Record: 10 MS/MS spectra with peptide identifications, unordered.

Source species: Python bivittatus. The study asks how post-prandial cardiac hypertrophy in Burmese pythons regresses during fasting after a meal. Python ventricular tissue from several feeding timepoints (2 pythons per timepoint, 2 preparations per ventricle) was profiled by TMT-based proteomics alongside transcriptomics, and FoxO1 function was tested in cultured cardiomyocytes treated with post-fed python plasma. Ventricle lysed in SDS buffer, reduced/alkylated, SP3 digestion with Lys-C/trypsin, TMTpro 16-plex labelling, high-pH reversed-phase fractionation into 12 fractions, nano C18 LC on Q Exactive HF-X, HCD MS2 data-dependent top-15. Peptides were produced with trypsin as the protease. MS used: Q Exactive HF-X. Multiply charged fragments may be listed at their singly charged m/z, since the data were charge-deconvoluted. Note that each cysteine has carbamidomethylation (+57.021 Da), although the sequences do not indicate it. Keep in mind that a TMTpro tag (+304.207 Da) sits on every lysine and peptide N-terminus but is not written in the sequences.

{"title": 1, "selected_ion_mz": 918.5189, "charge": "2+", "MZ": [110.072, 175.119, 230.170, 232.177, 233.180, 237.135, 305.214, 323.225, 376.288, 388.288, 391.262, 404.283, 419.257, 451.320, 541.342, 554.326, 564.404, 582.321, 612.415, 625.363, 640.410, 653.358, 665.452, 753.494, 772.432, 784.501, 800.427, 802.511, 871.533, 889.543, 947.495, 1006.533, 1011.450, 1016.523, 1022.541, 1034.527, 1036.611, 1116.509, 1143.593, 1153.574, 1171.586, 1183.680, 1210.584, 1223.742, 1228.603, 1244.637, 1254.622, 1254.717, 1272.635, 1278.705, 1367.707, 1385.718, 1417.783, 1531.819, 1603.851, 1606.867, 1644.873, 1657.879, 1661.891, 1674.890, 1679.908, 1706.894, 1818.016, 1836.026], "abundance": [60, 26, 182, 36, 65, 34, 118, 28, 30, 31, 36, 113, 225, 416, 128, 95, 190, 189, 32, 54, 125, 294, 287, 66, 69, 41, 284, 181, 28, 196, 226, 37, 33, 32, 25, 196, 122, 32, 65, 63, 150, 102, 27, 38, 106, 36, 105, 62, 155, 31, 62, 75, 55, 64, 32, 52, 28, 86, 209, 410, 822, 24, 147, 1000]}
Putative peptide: NYAFFSHTIK
How sure: firm, 99%
Monoisotopic mass: 1835.0227 Da
Explained intensity: 63%
Measured neutral mass: 1835.023 Da
Residues whose order the peaks leave open: none
Interpreted peaks:
precursor+	1836.026
y1+	451.320
b3+	653.358
y3+	665.452
b4+	800.427
b5+	947.495
b1+	419.257
y5+	889.543
b6+	1034.527
y2+	564.404
b2+	582.321
y4+	802.511
b8+	1272.635
b7+	1171.586
y6+	1036.611
cleaved tag	305.214
b8-H2O+	1254.622
y7+	1183.680
a2+	554.326
b9+	1385.718
a4+	772.432
a7+	1143.593
b7-H2O+	1153.574
b9-H2O+	1367.707
y8+	1254.717
immonium H	110.072
y9+	1417.783
a3+	625.363
y4-H2O+	784.501
a6+	1006.533
a8+	1244.637
a1+	391.262
b6-H2O+	1016.523
y5-H2O+	871.533

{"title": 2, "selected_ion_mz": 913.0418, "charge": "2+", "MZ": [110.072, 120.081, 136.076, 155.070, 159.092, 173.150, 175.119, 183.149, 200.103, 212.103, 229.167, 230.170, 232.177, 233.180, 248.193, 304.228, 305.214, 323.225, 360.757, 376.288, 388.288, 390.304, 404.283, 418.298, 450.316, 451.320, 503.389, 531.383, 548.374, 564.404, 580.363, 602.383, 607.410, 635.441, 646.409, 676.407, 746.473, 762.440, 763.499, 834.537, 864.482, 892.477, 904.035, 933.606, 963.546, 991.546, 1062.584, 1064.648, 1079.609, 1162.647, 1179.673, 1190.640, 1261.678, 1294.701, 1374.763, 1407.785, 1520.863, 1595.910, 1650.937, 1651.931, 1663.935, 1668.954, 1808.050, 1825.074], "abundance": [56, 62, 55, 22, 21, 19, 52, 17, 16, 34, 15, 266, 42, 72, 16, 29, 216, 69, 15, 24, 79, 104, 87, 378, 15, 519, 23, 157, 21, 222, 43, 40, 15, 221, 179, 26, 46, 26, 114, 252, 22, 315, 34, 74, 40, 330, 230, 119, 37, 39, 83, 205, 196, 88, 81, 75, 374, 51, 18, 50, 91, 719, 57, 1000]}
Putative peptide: LIDDMVAQALK
How sure: firm, 99%
Monoisotopic mass: 1824.0676 Da
Explained intensity: 67%
Measured neutral mass: 1824.069 Da
Residues whose order the peaks leave open: none
Interpreted peaks:
precursor+	1825.074
y1+	451.320
b1+	418.298
b6+	991.546
b5+	892.477
y5+	834.537
b7+	1062.584
y2+	564.404
y3+	635.441
cleaved tag	305.214
b8+	1190.640
b9+	1261.678
b3+	646.409
b2+	531.383
y7+	1064.648
y4+	763.499
a1+	390.304
y9+	1294.701
y8+	1179.673
b10+	1374.763
y10+	1407.785
y6+	933.606
y4-NH3+	746.473
a6+	963.546
y8-NH3+	1162.647
precursor-H2O++	904.035
a2+	503.389
a5+	864.482
int(AQ)	200.103

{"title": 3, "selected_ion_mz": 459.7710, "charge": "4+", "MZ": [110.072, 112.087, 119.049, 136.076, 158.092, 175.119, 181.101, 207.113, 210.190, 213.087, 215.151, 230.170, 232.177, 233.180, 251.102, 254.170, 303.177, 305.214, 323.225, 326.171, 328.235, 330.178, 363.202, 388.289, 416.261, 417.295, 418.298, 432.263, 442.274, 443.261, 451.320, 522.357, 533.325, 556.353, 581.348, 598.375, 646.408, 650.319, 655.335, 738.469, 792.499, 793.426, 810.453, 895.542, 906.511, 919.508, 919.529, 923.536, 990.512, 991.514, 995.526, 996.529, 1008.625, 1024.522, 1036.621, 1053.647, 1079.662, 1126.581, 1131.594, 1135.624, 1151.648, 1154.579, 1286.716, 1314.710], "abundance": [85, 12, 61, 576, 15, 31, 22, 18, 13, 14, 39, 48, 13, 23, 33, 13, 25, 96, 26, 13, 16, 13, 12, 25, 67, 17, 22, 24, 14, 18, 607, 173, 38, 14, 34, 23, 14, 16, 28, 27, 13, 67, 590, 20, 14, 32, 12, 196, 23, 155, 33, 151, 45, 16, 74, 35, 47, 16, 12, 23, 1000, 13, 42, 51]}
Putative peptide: HRPDLIDYAK
How sure: firm, 99%
Monoisotopic mass: 1835.0551 Da
Explained intensity: 74%
Measured neutral mass: 1835.055 Da
Residues whose order the peaks leave open: P3-D4
Interpreted peaks:
b7+	1151.648
y1+	451.320
b4+	810.453
immonium Y	136.076
b5+	923.536
y2+	522.357
cleaved tag	305.214
immonium H	110.072
b6+	1036.621
b4-NH3+	793.426
b8+	1314.710
a6+	1008.625
a8+	1286.716
b2-NH3+	581.348
b2+	598.375
a5+	895.542
b5-NH3+	906.511
int(PD)	213.087
b1+	442.274
int(PDL)	326.171
immonium R-NH3	112.087

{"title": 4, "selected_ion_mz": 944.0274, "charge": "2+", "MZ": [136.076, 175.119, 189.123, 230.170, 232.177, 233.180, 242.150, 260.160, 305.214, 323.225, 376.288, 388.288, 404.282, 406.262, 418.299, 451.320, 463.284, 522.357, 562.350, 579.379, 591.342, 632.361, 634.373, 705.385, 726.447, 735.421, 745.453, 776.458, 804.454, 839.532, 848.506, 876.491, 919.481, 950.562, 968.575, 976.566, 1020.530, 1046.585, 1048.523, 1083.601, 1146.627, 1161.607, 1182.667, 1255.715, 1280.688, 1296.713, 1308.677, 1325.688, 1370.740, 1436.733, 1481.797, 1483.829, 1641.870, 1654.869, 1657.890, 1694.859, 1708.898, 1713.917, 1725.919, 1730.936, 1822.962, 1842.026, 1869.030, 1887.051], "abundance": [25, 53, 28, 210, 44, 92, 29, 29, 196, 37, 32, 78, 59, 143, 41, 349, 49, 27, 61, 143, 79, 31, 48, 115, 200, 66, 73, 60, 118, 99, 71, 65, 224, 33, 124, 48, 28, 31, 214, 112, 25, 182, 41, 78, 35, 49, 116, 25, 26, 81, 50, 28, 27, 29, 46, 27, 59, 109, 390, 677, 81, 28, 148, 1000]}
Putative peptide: TGQNVDELFQK
How sure: firm, 99%
Monoisotopic mass: 1886.0395 Da
Explained intensity: 56%
Measured neutral mass: 1886.040 Da
Residues whose order the peaks leave open: none
Interpreted peaks:
precursor+	1887.051
y1+	451.320
b6+	919.481
b7+	1048.523
y3+	726.447
cleaved tag	305.214
b8+	1161.607
b1+	406.262
y2+	579.379
y5+	968.575
b5+	804.454
b9+	1308.677
b4+	705.385
y6+	1083.601
y4+	839.532
b10+	1436.733
b3+	591.342
y2-NH3+	562.350
a5+	776.458
y10+	1481.797
y8+	1296.713
b2+	463.284
y7+	1182.667
a9+	1280.688
y5-H2O+	950.562
a7+	1020.530

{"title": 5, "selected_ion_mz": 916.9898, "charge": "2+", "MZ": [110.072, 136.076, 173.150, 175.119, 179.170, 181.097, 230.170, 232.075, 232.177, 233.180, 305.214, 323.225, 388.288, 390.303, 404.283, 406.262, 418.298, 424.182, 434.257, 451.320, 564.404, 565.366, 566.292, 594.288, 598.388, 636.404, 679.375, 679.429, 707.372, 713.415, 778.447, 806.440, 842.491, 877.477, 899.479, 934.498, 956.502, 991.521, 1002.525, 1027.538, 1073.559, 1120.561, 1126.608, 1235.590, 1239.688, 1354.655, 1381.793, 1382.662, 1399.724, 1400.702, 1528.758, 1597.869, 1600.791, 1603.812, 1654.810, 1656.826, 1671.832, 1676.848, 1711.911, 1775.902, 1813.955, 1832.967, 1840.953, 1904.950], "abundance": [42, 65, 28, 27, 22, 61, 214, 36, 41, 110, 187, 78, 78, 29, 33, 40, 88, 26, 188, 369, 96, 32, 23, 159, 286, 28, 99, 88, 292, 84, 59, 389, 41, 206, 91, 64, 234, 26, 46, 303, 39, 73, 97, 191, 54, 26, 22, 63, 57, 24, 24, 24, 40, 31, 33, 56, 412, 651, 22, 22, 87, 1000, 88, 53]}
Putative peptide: ECLVAGGEDFK
How sure: firm, 99%
Monoisotopic mass: 1831.9635 Da
Explained intensity: 61%
Measured neutral mass: 1831.965 Da
Residues whose order the peaks leave open: none
Interpreted peaks:
precursor+	1832.967
b4+	806.440
y1+	451.320
y7+	1027.538
b3+	707.372
y2+	598.388
y6+	956.502
b5+	877.477
b9+	1235.590
b1+	434.257
cleaved tag	305.214
b2+	594.288
a3+	679.375
y8+	1126.608
y5+	899.479
y3+	713.415
b8+	1120.561
b6+	934.498
b10+	1382.662
a4+	778.447
y10+	1399.724
y9+	1239.688
a1+	406.262
a10+	1354.655
b7+	991.521
a2+	566.292

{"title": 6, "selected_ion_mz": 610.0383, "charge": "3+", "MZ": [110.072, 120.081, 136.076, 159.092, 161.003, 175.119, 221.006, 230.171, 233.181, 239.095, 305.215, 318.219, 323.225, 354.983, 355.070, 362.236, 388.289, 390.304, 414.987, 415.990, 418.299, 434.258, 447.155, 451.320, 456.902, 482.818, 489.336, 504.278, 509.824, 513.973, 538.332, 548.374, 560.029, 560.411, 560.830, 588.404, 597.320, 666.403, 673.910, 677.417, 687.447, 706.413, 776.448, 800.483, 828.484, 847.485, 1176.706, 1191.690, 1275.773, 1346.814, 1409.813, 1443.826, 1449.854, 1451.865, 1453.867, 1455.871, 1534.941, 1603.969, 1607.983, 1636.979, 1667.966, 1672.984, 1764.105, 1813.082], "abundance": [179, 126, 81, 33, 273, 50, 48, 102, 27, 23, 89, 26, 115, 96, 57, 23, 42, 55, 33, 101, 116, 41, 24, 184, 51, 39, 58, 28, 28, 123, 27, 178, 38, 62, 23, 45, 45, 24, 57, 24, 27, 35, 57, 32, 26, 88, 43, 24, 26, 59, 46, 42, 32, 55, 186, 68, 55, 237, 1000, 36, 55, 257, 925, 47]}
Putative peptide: IAVM[Oxidation]ELFRPK
How sure: good, 90%
Monoisotopic mass: 1827.0938 Da
Explained intensity: 19%
Measured neutral mass: 1827.093 Da
Residues whose order the peaks leave open: M4-E5, L6-R8
Interpreted peaks:
y1+	451.320
y2+	548.374
immonium F	120.081
b1+	418.299
cleaved tag	305.215
a3+	560.411
y9-CH4SO+	1346.814
b2+	489.336
a1+	390.304
b3+	588.404
y7-CH4SO+	1176.706
y5++	482.818
b5-CH4SO+	800.483
y6-H2O++	538.332
y3-NH3+	687.447
y8-CH4SO+	1275.773

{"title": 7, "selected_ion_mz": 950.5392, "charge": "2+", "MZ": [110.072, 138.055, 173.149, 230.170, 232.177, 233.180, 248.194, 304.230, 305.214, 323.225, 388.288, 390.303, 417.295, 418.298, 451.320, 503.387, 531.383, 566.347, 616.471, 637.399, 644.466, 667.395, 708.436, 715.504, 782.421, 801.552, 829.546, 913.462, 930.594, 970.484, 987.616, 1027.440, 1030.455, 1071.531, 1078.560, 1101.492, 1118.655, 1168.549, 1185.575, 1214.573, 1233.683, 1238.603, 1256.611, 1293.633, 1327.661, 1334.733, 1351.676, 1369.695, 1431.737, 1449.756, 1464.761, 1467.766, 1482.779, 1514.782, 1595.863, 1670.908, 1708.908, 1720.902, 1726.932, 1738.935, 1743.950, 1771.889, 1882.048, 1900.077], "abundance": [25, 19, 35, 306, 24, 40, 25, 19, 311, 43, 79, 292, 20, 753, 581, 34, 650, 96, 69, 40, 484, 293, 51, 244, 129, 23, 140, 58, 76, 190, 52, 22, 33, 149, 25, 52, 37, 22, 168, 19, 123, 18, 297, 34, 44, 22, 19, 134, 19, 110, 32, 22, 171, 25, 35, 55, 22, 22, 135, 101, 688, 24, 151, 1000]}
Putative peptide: ILIANTGMDTDK
How sure: firm, 99%
Monoisotopic mass: 1899.0632 Da
Explained intensity: 75%
Measured neutral mass: 1899.064 Da
Residues whose order the peaks leave open: none
Interpreted peaks:
precursor+	1900.077
b1+	418.298
b2+	531.383
y1+	451.320
b3+	644.466
cleaved tag	305.214
y9+	1256.611
y3+	667.395
a1+	390.303
b4+	715.504
y6+	970.484
y11+	1482.779
y8+	1185.575
y7+	1071.531
b5+	829.546
y10+	1369.695
y4+	782.421
b9+	1233.683
b11+	1449.756
y2+	566.347
b6+	930.594
a3+	616.471
y5+	913.462
b7+	987.616
b8+	1118.655
a2+	503.387
y11-H2O+	1464.761
a5+	801.552
b10+	1334.733
y8-NH3+	1168.549
y10-H2O+	1351.676
b11-H2O+	1431.737
y9-H2O+	1238.603

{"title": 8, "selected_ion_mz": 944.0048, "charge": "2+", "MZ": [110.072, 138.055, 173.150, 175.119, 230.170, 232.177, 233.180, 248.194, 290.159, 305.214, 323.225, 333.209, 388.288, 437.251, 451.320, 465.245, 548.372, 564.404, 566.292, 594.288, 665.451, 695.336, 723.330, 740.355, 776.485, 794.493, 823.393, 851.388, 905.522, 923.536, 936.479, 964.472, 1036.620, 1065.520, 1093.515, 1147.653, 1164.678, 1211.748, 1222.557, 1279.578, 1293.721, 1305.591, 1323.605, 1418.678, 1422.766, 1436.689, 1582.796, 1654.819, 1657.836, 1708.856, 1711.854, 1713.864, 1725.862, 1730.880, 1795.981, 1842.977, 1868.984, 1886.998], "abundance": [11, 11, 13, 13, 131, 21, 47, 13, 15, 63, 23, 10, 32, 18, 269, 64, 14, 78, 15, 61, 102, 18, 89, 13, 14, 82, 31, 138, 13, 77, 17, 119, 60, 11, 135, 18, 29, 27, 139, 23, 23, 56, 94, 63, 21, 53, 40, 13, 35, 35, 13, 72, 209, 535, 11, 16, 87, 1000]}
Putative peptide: CEEQLEETIK
How sure: firm, 99%
Monoisotopic mass: 1885.9952 Da
Explained intensity: 67%
Measured neutral mass: 1885.995 Da
Residues whose order the peaks leave open: none
Interpreted peaks:
precursor+	1886.998
y1+	451.320
b7+	1222.557
b4+	851.388
b6+	1093.515
b5+	964.472
y3+	665.451
b8+	1323.605
b3+	723.330
y4+	794.493
y2+	564.404
y5+	923.536
b1+	465.245
cleaved tag	305.214
b9-H2O+	1418.678
b2+	594.288
y6+	1036.620
b8-H2O+	1305.591
b9+	1436.689
a4+	823.393
y7+	1164.678
y8+	1293.721
y9+	1422.766
y7-NH3+	1147.653
a1+	437.251
a3+	695.336
a5+	936.479
a2+	566.292
y4-H2O+	776.485
y5-H2O+	905.522
a6+	1065.520

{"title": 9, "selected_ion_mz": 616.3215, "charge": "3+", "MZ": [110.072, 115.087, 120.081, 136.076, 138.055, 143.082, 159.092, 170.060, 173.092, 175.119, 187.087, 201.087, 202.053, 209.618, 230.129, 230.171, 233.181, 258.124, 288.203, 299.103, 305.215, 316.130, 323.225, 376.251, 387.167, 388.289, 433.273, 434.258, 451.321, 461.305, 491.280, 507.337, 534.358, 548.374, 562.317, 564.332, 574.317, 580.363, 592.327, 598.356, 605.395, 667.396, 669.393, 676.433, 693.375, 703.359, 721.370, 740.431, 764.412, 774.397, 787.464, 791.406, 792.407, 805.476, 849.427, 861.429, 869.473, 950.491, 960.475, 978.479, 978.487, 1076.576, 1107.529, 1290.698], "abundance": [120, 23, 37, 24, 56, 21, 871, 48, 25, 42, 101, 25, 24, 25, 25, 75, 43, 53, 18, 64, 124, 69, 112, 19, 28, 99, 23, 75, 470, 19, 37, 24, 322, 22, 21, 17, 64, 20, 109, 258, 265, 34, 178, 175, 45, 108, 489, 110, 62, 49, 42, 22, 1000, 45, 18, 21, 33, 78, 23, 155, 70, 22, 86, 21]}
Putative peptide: EGTEAWEAAM[Oxidation]K
How sure: firm, 99%
Monoisotopic mass: 1845.9428 Da
Explained intensity: 80%
Measured neutral mass: 1845.943 Da
Residues whose order the peaks leave open: none
Interpreted peaks:
b5+	792.407
immonium W	159.092
b4+	721.370
y1+	451.321
y2-CH4SO+	534.358
y3-CH4SO+	605.395
y2+	598.356
y3+	669.393
y4-CH4SO+	676.433
cleaved tag	305.215
y4+	740.431
b3+	592.327
b4-H2O+	703.359
b7+	1107.529
a6+	950.491
b1+	434.258
b6+	978.487
int(WE)	316.130
b3-H2O+	574.317
a5+	764.412
int(AW)	258.124
b5-H2O+	774.397
a4+	693.375
y5-CH4SO+	805.476
b2+	491.280
y5+	869.473
int(EAW)	387.167
int(EA)	201.087
int(EA-CO)	173.092
int(AW-CO)	230.129
int(AA-CO)	115.087
b6-H2O+	960.475
int(AA)	143.082
a3+	564.332

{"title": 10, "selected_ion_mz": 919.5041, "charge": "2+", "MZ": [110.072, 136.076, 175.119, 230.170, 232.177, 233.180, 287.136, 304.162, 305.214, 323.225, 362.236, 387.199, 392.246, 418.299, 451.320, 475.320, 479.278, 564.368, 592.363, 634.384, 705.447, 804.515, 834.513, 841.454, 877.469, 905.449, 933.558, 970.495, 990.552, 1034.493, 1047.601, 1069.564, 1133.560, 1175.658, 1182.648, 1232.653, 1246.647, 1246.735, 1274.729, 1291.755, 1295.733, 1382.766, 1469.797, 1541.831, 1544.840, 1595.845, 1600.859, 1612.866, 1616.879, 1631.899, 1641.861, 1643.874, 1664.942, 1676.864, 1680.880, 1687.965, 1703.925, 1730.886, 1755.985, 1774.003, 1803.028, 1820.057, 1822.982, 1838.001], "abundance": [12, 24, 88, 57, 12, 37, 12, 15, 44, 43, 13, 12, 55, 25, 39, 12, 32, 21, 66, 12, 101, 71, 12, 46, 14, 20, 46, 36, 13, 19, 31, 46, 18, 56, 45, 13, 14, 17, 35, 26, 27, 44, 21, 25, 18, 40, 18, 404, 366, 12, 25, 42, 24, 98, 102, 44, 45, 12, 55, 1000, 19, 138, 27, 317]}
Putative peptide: SSLLVENQVLM[Oxidation]ER
How sure: firm, 99%
Monoisotopic mass: 1836.9940 Da
Explained intensity: 31%
Measured neutral mass: 1836.994 Da
Residues whose order the peaks leave open: L10-M11
Interpreted peaks:
precursor+	1838.001
b4+	705.447
y1+	175.119
b5+	804.515
b3+	592.363
b8+	1175.658
b1+	392.246
y9-CH4SO+	1069.564
y7-CH4SO+	841.454
b6+	933.558
y10-CH4SO+	1182.648
y12-CH4SO+	1382.766
cleaved tag	305.214
y8-CH4SO+	970.495
b9+	1274.729
b2+	479.278
b7+	1047.601
y11-CH4SO+	1295.733
a3+	564.368
y7+	905.449
y8+	1034.493
y9+	1133.560
a9+	1246.735
y2+	304.162
y10+	1246.647
y6-H2O++	387.199
y2-NH3+	287.136